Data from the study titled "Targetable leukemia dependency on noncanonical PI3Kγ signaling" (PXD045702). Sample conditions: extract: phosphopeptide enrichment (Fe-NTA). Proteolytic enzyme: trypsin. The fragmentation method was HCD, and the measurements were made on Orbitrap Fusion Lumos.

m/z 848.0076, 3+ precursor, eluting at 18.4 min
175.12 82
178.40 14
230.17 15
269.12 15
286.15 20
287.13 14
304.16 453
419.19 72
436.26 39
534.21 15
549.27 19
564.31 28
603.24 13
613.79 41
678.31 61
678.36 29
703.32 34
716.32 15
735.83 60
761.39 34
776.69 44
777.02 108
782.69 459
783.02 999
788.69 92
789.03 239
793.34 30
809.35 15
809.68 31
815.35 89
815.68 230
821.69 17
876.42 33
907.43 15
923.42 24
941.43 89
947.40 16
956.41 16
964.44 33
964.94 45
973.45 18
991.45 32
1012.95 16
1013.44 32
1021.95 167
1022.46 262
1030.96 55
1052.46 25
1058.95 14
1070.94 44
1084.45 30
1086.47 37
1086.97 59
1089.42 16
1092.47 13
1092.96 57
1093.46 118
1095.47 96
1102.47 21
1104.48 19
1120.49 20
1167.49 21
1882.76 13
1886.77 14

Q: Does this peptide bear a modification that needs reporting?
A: Yes, this peptide carries a TMTpro tag on the N-terminus, phosphorylation on T4 and phosphorylation on S13.

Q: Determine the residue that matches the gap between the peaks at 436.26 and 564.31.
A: Observed difference: 128.05. Matching residue: glutamine (Q). Residue mass: 128.06.

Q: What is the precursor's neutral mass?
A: Result 2541.001 Da; calc: (m/z − 1.00728) × 3.

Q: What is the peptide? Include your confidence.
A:
- [TMTpro]-MQNT[Phospho]DDEERPQLS[Phospho]DDER (prob. 99%)

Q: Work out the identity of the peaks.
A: y1 175.12, y2-H2O 286.15, y2-NH3 287.13, y2 304.16, y3 419.19, b1 436.26, y4 534.21, y9-H3PO4^2 549.27, b2 564.31, y5-H3PO4 603.24, y10-H3PO4^2 613.79, y11-H3PO4^2 678.31, b3 678.36, b9-H3PO4^2 703.32, y6-H3PO4 716.32, y12-H3PO4^2 735.83, b4-H3PO4 761.39, y13-H3PO4^2 793.34, p-H3PO4^3 815.35, p-H3PO4^3+i 815.68, b5-H3PO4 876.42, y8-H3PO4 941.43, b6-H3PO4 991.45, b15-H3PO4^2 1070.94, b6 1089.42, b7-H3PO4 1120.49

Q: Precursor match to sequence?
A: Theoretical m/z = 848.0090, thus error = -1.7 ppm.

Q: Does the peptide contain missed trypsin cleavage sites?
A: None present.

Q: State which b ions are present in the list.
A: b1, b2, b3 and b6.

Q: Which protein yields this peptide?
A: RNA polymerase-associated protein LEO1 (LEO1, Q8WVC0), residues 185 to 201.